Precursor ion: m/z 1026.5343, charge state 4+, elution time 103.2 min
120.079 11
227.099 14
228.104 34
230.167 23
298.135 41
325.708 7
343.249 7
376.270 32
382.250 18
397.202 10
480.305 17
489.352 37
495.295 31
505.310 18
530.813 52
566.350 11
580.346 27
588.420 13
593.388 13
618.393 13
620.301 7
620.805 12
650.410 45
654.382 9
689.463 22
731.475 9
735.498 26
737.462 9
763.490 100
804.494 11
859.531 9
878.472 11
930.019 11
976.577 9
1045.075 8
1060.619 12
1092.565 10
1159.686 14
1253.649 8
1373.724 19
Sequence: [TMT6plex]-LHLGIPEAVFVEDVDSFM[Oxidation]K[TMT6plex]QPGNETADTVLK[TMT6plex]
Chance of being right: 90%
PTMs: a TMT 6/10/11-plex tag on the N-terminus, oxidation on M18, a TMT 6/10/11-plex tag on K19 and a TMT 6/10/11-plex tag on K31
Formula: C176[13C]12H299N40[15N]3O56S
Calculated mass: 4102.1905 Da
Share of listed intensity explained: 79%
Cleavages seen: 16 of 30
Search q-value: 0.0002
Organism: Mus musculus
Explained peaks:
120.079 11 (Imm-F)
227.099 14 (int PE)
228.104 34 (?)
230.167 23 (whole tag)
298.135 41 (int PEA)
325.708 7 (b4++)
343.249 7 (b1+)
376.270 32 (y1+)
382.250 18 (b5++)
397.202 10 (int GIPE)
480.305 17 (b2+)
489.352 37 (y2+)
495.295 31 (b7++)
505.310 18 (?)
530.813 52 (b8++)
566.350 11 (?)
580.346 27 (b9++)
588.420 13 (y3+)
593.388 13 (b3+)
618.393 13 (?)
620.301 7 (?)
620.805 12 (?)
650.410 45 (b4+)
654.382 9 (?)
689.463 22 (y4+)
731.475 9 (?)
735.498 26 (a5+)
737.462 9 (?)
763.490 100 (b5+)
804.494 11 (y5+)
859.531 9 (?)
878.472 11 (?)
930.019 11 (y13++)
976.577 9 (y7+)
1045.075 8 (?)
1060.619 12 (b8+)
1092.565 10 (?)
1159.686 14 (b9+)
1253.649 8 (?)
1373.724 19 (y11+)

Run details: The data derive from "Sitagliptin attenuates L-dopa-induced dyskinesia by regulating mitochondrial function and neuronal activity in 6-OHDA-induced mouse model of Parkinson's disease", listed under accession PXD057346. The sample analysed here came from Mus musculus. Experimental condition: run type: fraction series; material: striatum; mixed conditions: vehicle + L-dopa and sitagliptin + L-dopa; fraction: fraction 03. The enzyme used for digestion was trypsin. Which instrument and fragmentation? Orbitrap Exploris 240 and HCD.